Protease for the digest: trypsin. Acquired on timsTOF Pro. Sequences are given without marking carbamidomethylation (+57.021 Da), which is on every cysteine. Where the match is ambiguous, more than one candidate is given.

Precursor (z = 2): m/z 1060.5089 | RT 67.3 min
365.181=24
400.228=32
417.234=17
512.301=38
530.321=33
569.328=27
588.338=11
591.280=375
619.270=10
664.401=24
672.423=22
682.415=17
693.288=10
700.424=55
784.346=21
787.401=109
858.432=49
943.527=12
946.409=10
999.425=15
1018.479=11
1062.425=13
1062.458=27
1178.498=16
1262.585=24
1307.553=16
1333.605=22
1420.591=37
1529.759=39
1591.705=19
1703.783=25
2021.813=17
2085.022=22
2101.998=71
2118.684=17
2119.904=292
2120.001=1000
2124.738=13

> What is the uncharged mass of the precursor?
Computed: 2119.003 Da. Method: (m/z − 1.00728) × 2.

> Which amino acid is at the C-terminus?
The residue is lysine (K).

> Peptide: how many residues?
19 amino acid residues.

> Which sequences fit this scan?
{"TTTLLGINQCCAPVPESMK": "firm"}

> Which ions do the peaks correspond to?
y_3 365.181; y_5 591.280; y_7 787.401; y_8 858.432; y_9 1018.479; y_10 1178.498; y_12 1420.591; y_15 1703.783; b_4 417.234; b_5 530.321; b_7 700.424; b_11 1262.585; b_12 1333.605; b_14 1529.759; b_5-H2O 512.301; b_6-H2O 569.328; b_7-H2O 682.415; a_7 672.423

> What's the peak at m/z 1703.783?
m/z: 1703.783 | Ion: y_15 | Description: the last 15 residues (LGINQCCAPVPESMK), charge 1+

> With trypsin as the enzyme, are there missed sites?
Zero missed sites.

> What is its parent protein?
Inhibin alpha chain (inha, A0A6P6PBD2, Carassius auratus), residues 299 to 317; the same sequence is also encoded elsewhere (other genes: 2).

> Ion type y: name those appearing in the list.
y3, y5, y7, y8, y9, y10, y12 and y15.